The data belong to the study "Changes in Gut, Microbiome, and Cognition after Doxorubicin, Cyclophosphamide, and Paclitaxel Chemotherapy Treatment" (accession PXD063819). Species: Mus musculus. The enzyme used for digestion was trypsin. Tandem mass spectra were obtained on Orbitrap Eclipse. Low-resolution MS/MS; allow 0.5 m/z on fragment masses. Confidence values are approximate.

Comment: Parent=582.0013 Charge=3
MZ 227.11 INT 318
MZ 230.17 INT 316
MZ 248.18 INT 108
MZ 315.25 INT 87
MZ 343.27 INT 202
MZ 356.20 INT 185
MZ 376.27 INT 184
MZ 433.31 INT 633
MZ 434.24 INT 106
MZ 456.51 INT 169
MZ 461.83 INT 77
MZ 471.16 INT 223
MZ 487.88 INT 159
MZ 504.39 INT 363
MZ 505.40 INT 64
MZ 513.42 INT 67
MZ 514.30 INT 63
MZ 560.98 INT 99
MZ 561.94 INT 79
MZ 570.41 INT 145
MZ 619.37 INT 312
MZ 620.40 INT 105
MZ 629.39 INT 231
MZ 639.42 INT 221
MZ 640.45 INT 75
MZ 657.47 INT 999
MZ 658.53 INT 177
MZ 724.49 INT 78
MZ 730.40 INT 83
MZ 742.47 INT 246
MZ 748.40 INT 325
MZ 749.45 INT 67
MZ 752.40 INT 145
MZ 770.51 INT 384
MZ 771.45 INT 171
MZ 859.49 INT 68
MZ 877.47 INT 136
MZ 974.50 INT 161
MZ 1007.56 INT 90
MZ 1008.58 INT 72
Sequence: [+229.1629]-LLNSLPVDDDGK[+229.1629], very strong, 99%
Mods: a TMT 6/10/11-plex tag on the N-terminus and a TMT 6/10/11-plex tag on K12
Calculated mass: 1742.9820 Da
Mass error: +0.0 ppm
Intensity explained: 55%
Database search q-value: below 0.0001
Protein match: EF-hand calcium binding domain 3 (Efcab3, A0A1D5RLM8)
Order not fixed by the main ion series: L2-N3, V7-D10
Ions assigned: 376.27: y1, 433.31: y2, 877.47: y6, 974.50: y7, 487.88: y7 2+, 343.27: b1, 570.41: b3, 657.47: b4, 770.51: b5, 859.49: y6-H2O, 639.42: b4-H2O, 315.25: a1, 629.39: a4, 742.47: a5, 434.24: y2 iso1, 658.53: b4 iso1, 771.45: b5 iso1